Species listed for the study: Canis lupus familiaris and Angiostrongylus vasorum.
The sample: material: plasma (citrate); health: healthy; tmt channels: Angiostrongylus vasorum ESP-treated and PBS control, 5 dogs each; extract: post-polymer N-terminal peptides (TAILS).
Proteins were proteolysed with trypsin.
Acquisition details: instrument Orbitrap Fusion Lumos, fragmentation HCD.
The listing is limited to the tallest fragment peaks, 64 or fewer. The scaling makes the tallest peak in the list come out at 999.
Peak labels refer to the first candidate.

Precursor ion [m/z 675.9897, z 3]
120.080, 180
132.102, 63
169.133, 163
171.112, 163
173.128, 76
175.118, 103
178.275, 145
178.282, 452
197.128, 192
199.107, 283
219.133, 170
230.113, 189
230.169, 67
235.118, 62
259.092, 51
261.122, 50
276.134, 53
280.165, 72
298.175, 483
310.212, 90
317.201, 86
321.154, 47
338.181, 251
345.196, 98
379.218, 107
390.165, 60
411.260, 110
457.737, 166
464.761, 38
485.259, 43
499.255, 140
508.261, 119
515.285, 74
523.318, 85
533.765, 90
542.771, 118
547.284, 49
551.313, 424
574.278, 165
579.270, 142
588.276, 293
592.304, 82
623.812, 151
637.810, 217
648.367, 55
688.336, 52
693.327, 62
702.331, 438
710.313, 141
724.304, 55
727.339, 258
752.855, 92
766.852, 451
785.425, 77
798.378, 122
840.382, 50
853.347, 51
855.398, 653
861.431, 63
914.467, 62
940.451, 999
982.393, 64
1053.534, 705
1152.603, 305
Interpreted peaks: {"132.10": "y1", "219.13": "y2", "317.20": "b1", "551.31": "b3", "648.37": "b4", "785.43": "b5", "914.47": "b6", "457.74": "b6^2+", "508.26": "b7^2+", "588.28": "b8^2+", "637.81": "b9^2+", "702.33": "b10^2+", "766.85": "b11^2+", "840.38": "b12^2+", "499.26": "b7-H2O^2+", "579.27": "b8-H2O^2+", "693.33": "b10-H2O^2+", "523.32": "a3", "724.30": "PHETC(cam)V internal", "120.08": "imm. F", "230.17": "tag ion"}
Candidate: (tmt)-SPHPHETC(cam)VEEFQSL
Assignment confidence: 0.99
Modifications: a TMT 6/10/11-plex tag on the N-terminus and carbamidomethylation on C8; Elemental formula: C85[13C]4H133N22[15N]O29S; Monoisotopic mass: 2024.9465 Da; Mass error: +0.4 ppm; Explained intensity: 31%; Backbone bonds with an ion: 13 of 14; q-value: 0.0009; Termini: one end was not made by the enzyme; Residues whose order the peaks leave open: P2-H3